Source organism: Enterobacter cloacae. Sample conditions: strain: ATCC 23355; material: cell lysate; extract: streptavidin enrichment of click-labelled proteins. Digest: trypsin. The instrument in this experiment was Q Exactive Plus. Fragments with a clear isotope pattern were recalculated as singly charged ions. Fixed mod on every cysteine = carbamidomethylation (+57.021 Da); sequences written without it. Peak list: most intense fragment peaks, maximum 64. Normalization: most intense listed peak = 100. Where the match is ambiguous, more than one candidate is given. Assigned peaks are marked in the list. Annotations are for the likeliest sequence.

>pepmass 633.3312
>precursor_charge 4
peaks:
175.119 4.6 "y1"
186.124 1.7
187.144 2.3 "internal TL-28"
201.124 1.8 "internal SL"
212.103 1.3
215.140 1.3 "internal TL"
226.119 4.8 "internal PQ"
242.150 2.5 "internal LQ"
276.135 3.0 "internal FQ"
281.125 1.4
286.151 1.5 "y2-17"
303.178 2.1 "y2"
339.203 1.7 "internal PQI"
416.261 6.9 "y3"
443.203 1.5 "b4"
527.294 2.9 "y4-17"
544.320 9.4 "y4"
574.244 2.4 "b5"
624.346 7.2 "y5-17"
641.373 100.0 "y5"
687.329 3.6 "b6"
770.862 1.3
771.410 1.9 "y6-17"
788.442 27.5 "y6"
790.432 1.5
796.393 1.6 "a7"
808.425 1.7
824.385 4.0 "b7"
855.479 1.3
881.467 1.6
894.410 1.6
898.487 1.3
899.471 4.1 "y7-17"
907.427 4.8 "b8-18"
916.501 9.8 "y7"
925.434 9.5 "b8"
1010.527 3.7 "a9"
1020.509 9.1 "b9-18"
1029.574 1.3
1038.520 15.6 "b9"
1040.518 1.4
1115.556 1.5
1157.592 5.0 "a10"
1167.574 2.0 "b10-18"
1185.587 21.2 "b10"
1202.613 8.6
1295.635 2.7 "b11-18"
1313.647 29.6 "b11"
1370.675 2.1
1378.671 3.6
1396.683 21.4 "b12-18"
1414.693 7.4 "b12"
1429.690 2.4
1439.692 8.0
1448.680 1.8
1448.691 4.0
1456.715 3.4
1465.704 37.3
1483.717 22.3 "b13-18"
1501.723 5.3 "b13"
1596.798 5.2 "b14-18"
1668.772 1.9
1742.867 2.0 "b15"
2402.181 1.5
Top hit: TGFHMLHTLFQTSLQFPQIQR
Confidence: 99%
Competing matches: none
Modified residues: none
Calculated mass: 2529.2951 Da
Mass error: +0.2 ppm
Matched intensity: 80%
Bonds covered: 17 of 20
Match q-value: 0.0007
Precursor neutral mass: 2529.296 Da